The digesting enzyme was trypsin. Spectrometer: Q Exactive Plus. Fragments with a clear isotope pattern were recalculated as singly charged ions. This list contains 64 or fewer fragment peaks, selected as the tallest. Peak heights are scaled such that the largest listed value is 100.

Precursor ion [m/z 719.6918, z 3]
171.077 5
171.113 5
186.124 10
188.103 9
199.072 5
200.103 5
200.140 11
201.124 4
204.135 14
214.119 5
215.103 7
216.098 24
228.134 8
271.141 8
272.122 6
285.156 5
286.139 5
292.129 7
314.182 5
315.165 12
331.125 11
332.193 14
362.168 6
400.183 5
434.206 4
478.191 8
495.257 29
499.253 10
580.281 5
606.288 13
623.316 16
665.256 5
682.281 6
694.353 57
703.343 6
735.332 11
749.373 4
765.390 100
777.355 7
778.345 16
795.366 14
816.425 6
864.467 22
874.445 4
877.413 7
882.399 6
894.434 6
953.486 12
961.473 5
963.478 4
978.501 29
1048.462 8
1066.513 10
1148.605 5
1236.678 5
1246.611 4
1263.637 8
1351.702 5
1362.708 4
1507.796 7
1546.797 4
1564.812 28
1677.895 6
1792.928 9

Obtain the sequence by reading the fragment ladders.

The precursor ion at m/z 719.6918 carries charge 3+, so its neutral mass is 2156.054 Da.

y series | from C-terminus | start H2O + H+ (19.018):
y2 204.135: +185.117 = a gap consistent with G + K
y3 332.193: +128.058 = Q
y4 495.257: +163.064 = Y
y5 623.316: +128.059 = Q
y6 694.353: +71.037 = A
y7 765.390: +71.037 = A
y8 864.467: +99.077 = V
y9 978.501: +114.034 = N
y11 1148.605: +170.104 = a gap consistent with A + V, or G + L/I
y12 1263.637: +115.032 = D
y13 1362.708: +99.071 = V
End of the y ladder to MH+: 794.35 = unidentified residues

b ladder, read from the N-terminal end, beginning with a proton (1.007):
b2 216.098: +215.091 = a gap consistent with N + T, or Q + S
b3 331.125: +115.027 = D
b4 478.191: +147.066 = F
b6 682.281: +204.090 = a gap consistent with F + G
b7 795.366: +113.085 = L/I
b8 894.434: +99.068 = V

Sequence with mass gaps: (215.091 Da)DF(204.090 Da)LVD(170.104 Da)NVAAQYQ(185.117 Da). Mass does not tell L from I, so L stands for either.

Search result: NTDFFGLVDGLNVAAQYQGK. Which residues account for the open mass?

The gap of 215.091 is NT, calculated 215.091.
The gap of 204.090 is FG, calculated 204.090.
The gap of 170.104 is GL, calculated 170.106.
The gap of 185.117 is GK, calculated 185.116.
The peptide's calculated mass is 2156.054 Da.

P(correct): 0.99
Identified fragments:
171.113 → int GL
186.124 → y2-H2O
188.103 → a2
199.072 → b2-NH3
200.103 → int AQ
200.140 → int LN-CO
204.135 → y2
214.119 → int NV
215.103 → int VD
216.098 → b2
228.134 → int LN
271.141 → int AAQ
272.122 → int VDG
285.156 → int GLN
286.139 → int DGL
292.129 → int QY
314.182 → y3-H2O
315.165 → y3-NH3
331.125 → b3
332.193 → y3
400.183 → int DGLN
434.206 → int AAQY
478.191 → b4
495.257 → y4
606.288 → y5-NH3
623.316 → y5
665.256 → b6-NH3
682.281 → b6
694.353 → y6
765.390 → y7
777.355 → b7-H2O
778.345 → b7-NH3
795.366 → b7
864.467 → y8
877.413 → b8-NH3
894.434 → b8
961.473 → y9-NH3
978.501 → y9
1148.605 → y11
1246.611 → y12-NH3
1263.637 → y12
1362.708 → y13